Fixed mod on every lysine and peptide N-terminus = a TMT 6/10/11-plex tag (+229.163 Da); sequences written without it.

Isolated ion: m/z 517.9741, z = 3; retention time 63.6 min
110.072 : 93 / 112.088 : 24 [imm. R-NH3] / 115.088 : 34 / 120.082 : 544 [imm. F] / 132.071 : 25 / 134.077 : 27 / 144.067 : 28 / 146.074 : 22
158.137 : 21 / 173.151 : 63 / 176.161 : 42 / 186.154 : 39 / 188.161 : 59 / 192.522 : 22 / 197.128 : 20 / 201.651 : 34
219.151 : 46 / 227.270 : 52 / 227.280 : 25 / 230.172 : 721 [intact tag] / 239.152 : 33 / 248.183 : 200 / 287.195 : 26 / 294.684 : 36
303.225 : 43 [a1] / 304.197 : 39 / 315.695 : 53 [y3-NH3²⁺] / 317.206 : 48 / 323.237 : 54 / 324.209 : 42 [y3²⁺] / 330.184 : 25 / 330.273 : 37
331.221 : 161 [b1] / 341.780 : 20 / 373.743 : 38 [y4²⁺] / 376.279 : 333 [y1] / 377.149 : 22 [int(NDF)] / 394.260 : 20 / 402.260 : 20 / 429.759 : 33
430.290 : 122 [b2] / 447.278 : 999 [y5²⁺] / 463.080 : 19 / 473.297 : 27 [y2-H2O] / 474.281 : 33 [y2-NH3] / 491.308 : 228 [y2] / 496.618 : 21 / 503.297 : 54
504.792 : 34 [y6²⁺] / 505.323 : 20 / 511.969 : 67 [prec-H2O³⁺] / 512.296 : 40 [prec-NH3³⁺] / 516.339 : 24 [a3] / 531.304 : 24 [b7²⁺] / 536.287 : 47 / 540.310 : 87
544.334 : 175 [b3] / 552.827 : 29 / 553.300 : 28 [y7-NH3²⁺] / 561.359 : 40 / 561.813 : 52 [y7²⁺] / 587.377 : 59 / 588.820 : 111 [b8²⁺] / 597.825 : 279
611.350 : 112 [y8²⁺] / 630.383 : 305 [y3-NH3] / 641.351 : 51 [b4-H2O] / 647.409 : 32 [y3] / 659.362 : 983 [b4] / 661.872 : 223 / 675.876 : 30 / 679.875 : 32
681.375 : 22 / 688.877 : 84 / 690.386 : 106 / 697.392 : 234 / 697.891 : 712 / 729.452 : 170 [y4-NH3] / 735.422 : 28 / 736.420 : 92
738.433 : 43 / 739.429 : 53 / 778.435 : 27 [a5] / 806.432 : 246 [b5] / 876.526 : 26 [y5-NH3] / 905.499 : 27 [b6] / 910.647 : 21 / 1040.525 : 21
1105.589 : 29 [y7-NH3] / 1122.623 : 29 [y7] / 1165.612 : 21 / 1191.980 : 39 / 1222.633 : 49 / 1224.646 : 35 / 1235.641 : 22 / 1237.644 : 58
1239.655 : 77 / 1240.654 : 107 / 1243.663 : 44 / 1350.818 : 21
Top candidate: TVNDFVRDK
Estimated confidence: 0.99
Mods: only the fixed ones
Chemical formula: C63[13C]8H116N16[15N]2O20
Mass error: +11.7 ppm
Peptide ends: one end was not made by the enzyme

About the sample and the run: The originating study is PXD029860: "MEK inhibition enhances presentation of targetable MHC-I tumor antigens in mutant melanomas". Sample organism: Homo sapiens. Recorded for this sample: strain: SK-MEL-28; material: melanoma cells. The sample was digested using trypsin. Acquisition: HCD on Orbitrap Exploris 480.